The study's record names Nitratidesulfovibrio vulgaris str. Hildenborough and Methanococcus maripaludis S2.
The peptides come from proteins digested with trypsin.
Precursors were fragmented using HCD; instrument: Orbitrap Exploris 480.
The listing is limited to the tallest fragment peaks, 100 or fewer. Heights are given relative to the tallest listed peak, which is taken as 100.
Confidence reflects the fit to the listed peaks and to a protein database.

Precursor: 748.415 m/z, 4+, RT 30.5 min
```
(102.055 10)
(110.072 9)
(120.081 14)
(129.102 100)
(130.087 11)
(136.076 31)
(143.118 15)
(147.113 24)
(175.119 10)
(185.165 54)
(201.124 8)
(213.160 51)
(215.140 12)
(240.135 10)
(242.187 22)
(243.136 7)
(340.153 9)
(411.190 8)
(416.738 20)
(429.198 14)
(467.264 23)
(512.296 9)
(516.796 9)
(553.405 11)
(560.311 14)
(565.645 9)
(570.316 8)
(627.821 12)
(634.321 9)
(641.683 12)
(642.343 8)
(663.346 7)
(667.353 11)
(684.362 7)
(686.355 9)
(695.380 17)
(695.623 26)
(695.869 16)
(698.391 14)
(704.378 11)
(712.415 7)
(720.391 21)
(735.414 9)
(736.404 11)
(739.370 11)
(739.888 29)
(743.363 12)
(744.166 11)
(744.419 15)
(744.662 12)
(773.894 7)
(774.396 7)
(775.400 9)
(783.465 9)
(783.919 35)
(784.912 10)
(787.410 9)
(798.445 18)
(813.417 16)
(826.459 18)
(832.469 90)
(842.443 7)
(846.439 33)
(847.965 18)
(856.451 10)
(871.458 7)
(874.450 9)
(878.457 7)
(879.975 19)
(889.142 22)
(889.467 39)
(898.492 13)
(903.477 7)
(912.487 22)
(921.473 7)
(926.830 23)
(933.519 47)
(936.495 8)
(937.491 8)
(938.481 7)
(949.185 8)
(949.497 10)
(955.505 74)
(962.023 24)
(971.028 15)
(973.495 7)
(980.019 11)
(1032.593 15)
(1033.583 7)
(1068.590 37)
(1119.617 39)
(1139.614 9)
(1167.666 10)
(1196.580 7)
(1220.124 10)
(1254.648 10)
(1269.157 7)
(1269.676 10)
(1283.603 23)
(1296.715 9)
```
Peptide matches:
#1 LVLKVDDDGIVEKGNYLSVTPVRGFEK (prob. 99%)
PTMs: none
Calculated mass: 2989.6124 Da
Share of listed intensity explained: 67%
Bond coverage: 19 of 26
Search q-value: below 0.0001
Protein's organism: Methanococcus maripaludis
Residues whose order the peaks leave open: L1-V2, G14-N15, V22-E26
Ions assigned: 102.055 Imm-E, 120.081 Imm-F, 129.102 y1-H2O, 130.087 y1-NH3, 136.076 Imm-Y, 147.113 y1, 185.165 a2, 201.124 int. LS, 213.160 b2, 242.187 int. LK, 416.738 y7++, 467.264 y8++, 516.796 y9++, 553.405 b5, 560.311 y10++, 565.645 y15+++, 641.683 y17+++, 698.391 y12++, 720.391 b20+++, 735.414 y6, 744.166 p-NH3++++, 744.419 p-NH3++++ isotope, 775.400 y14-NH3++, 783.465 b7, 783.919 y14++, 798.445 b15++, 813.417 y22+++, 832.469 y7, 846.439 y23+++, 847.965 y15++, 871.458 b16-NH3++, 879.975 b16++, 889.142 y24+++, 898.492 b8, 903.477 y16-H2O++, 912.487 y16++, 926.830 y25+++, 933.519 y8, 936.495 b17++, 937.491 b9-H2O, 938.481 b9-NH3, 955.505 b9, 962.023 y17++, 971.028 b18-H2O++, 980.019 b18++, 1032.593 y9, 1068.590 b10, 1119.617 y10, 1167.666 b11, 1269.157 y23++, 1296.715 b12